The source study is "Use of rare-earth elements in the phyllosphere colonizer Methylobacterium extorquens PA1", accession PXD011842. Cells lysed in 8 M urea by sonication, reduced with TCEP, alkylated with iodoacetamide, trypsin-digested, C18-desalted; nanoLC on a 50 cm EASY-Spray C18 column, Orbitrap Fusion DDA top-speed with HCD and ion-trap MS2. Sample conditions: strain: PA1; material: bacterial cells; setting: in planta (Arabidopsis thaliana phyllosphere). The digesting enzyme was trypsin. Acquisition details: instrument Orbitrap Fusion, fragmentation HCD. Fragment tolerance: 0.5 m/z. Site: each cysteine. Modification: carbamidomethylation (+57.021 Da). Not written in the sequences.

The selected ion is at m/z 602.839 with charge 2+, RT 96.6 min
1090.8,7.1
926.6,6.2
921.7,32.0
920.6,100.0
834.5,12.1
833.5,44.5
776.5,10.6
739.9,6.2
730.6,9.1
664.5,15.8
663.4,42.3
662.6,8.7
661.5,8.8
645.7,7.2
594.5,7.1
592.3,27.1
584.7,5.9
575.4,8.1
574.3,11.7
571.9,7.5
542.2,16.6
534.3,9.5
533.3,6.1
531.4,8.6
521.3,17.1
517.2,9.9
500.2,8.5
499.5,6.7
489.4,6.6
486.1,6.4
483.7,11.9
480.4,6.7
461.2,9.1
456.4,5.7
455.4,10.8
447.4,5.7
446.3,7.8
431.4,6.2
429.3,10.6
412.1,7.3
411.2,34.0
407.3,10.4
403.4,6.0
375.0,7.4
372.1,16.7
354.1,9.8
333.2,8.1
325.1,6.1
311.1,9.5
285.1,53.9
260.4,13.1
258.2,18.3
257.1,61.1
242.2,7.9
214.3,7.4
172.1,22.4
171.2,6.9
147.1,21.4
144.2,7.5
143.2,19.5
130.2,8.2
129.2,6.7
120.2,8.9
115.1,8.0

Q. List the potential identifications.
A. [Carbamyl]-AGISGLAANFIK
Confidence: 0.90
Alternatives: none

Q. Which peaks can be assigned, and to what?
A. 115.1: b1 | 120.2: immonium F | 129.2: y1-H2O | 130.2: y1-NH3 | 147.1: y1 | 172.1: b2 | 242.2: y2-H2O | 257.1: a3 | 260.4: y2 | 285.1: b3 | 354.1: b4-H2O | 372.1: b4 | 407.3: y3 | 411.2: b5-H2O | 412.1: b5-H2O iso1 | 429.3: b5 | 521.3: y4 | 542.2: b6 | 574.3: y5-H2O | 592.3: y5 | 663.4: y6 | 664.5: y6 iso1 | 776.5: y7 | 833.5: y8 | 834.5: y8 iso1 | 920.6: y9 | 921.7: y9 iso1 | 1090.8: y11

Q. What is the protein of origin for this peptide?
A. ATP synthase subunit delta (atpH, A9W2R4), residues 77 to 88.